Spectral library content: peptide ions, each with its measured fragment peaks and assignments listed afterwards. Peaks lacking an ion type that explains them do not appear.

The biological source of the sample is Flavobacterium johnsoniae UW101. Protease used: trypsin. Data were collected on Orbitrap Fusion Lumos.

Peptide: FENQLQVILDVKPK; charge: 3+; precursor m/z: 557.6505
moz: 147.112 | i: 10 | ann: y1
moz: 185.164 | i: 10 | ann: internal VI-CO
moz: 199.179 | i: 10 | ann: internal IL-CO
moz: 213.159 | i: 7 | ann: internal VI
moz: 226.154 | i: 16 | ann: y2-H2O
moz: 227.174 | i: 6 | ann: internal IL
moz: 228.169 | i: 21 | ann: internal VK
moz: 229.117 | i: 11 | ann: internal LD
moz: 242.149 | i: 11 | ann: internal QL
moz: 243.108 | i: 35 | ann: internal NQ
moz: 244.164 | i: 68 | ann: y2
moz: 249.122 | i: 47 | ann: a2
moz: 277.117 | i: 28 | ann: b2
moz: 328.185 | i: 12 | ann: internal LDV
moz: 341.216 | i: 7 | ann: y6-H2O++
moz: 342.201 | i: 27 | ann: internal ILD
moz: 354.139 | i: 13 | ann: internal ENQ-H2O
moz: 356.191 | i: 12 | ann: internal NQL
moz: 372.149 | i: 9 | ann: internal ENQ
moz: 372.259 | i: 27 | ann: y3
moz: 391.159 | i: 13 | ann: b3
moz: 441.268 | i: 22 | ann: internal VILD
moz: 471.326 | i: 42 | ann: y4
moz: 484.250 | i: 6 | ann: internal NQLQ
moz: 502.192 | i: 7 | ann: b4-NH3
moz: 519.217 | i: 51 | ann: b4
moz: 586.352 | i: 67 | ann: y5
moz: 604.306 | i: 11 | ann: a5
moz: 615.275 | i: 9 | ann: b5-NH3
moz: 632.300 | i: 35 | ann: b5
moz: 699.435 | i: 100 | ann: y6
moz: 743.333 | i: 18 | ann: b6-NH3
moz: 760.357 | i: 34 | ann: b6
moz: 812.519 | i: 54 | ann: y7
moz: 842.400 | i: 18 | ann: b7-NH3
moz: 859.424 | i: 22 | ann: b7
moz: 911.586 | i: 36 | ann: y8
moz: 1022.618 | i: 9 | ann: y9-NH3
moz: 1039.643 | i: 17 | ann: y9
moz: 1152.726 | i: 11 | ann: y10
Probability: 99%